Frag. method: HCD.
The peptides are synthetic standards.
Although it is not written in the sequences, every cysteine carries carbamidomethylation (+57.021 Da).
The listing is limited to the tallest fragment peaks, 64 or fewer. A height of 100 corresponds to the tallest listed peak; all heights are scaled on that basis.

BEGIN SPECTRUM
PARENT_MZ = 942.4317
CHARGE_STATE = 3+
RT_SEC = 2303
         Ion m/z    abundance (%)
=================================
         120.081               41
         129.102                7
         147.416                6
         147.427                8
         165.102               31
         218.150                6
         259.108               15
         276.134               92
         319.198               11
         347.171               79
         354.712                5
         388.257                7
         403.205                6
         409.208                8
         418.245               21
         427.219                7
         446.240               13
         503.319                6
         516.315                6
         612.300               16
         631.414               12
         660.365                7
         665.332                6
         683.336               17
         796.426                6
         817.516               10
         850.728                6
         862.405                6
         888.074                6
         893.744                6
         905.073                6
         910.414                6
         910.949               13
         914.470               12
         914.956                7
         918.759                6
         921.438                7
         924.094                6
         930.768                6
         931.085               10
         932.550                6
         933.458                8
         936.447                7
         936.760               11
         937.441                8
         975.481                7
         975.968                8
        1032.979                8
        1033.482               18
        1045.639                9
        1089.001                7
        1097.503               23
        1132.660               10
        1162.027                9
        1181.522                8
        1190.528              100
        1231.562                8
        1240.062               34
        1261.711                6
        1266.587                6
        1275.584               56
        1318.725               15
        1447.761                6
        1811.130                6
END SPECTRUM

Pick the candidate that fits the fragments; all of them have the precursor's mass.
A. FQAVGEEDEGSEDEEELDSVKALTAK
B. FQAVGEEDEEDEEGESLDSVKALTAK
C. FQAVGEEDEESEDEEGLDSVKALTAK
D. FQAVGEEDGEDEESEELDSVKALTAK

B fits best. b and y ions that find a matching peak: 18 for A, 22 for B, 18 for C and 17 for D.

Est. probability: 99%
Peak identities:
- y2, 218.150
- y3, 319.198
- y5, 503.319
- y6, 631.414
- y8, 817.516
- y9, 932.550
- y10, 1045.639
- y11, 1132.660
- y12, 1261.711
- y13, 1318.725
- y14, 1447.761
- y17(2+), 910.949
- y18(2+), 975.481
- y19(2+), 1032.979
- y20(2+), 1097.503
- y21(2+), 1162.027
- y22(2+), 1190.528
- y23(2+), 1240.062
- y24(2+), 1275.584
- y24(3+), 850.728
- b2, 276.134
- b3, 347.171
- b4, 446.240
- y1-H2O, 129.102
- y20-NH3(2+), 1089.001
- y22-H2O(2+), 1181.522
- y23-NH3(2+), 1231.562
- y24-H2O(2+), 1266.587
- b2-NH3, 259.108
- a4, 418.245
- parent-H2O(3+), 936.447
- parent-NH3(3+), 936.760
- immonium F, 120.081
- y19(2+) 13C, 1033.482